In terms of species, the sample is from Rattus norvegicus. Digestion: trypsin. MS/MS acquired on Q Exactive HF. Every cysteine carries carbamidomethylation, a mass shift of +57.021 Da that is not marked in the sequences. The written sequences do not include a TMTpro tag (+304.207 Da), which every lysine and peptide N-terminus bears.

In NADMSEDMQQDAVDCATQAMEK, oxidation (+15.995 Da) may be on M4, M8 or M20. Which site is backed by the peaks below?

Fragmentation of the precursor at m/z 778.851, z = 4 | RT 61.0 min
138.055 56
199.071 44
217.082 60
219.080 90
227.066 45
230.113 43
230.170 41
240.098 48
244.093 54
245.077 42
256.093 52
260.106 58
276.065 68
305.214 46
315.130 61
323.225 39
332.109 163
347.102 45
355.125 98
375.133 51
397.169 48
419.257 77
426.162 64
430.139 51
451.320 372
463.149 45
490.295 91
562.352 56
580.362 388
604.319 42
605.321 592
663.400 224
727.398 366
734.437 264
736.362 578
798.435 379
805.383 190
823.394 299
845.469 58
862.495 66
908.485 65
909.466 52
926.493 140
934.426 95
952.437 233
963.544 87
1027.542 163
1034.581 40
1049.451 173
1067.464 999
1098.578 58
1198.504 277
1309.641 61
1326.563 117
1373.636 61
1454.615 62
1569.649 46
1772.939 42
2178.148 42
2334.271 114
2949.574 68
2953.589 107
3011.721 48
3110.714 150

Modification at M20 explains y3 at 727.398, y4 at 798.435 and b8 at 1198.504; modification at M8 does not. The ions b4 at 736.362, y4 at 798.435 and b7 at 1067.464 fit M20 and not M4. Modification site M20, peptide NADMSEDMQQDAVDCATQAM(+15.99)EK.

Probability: 0.99
Marked peaks: b7 = 1067.46; b3 = 605.32; b4 = 736.36; y2 = 580.36; y4 = 798.44; y1 = 451.32; y3 = 727.40; b5 = 823.39; b8 = 1198.50; y4-CH4SO = 734.44; b6 = 952.44; y3-CH4SO = 663.40; b5-H2O = 805.38; b7-H2O = 1049.45; y6 = 1027.54; internal SED = 332.11; y5 = 926.49; b9 = 1326.56; b6-H2O = 934.43; b2 = 490.30; internal MS = 219.08; y6-CH4SO = 963.54; b1 = 419.26; internal DC = 276.07; y5-CH4SO = 862.50; y5-H2O = 908.49; b10 = 1454.62; internal QDA = 315.13; y9-CH4SO = 1309.64; y9 = 1373.64; internal SE = 217.08; y7 = 1098.58; internal MQ = 260.11; y2-H2O = 562.35; internal QD = 244.09; y5-NH3 = 909.47; internal DMQ = 375.13; tag ion = 305.21; b11 = 1569.65; internal DCA = 347.10; internal ED-H2O = 227.07; internal DMSE = 463.15; internal SE-H2O = 199.07; internal TQ = 230.11; internal ED = 245.08; y7-CH4SO = 1034.58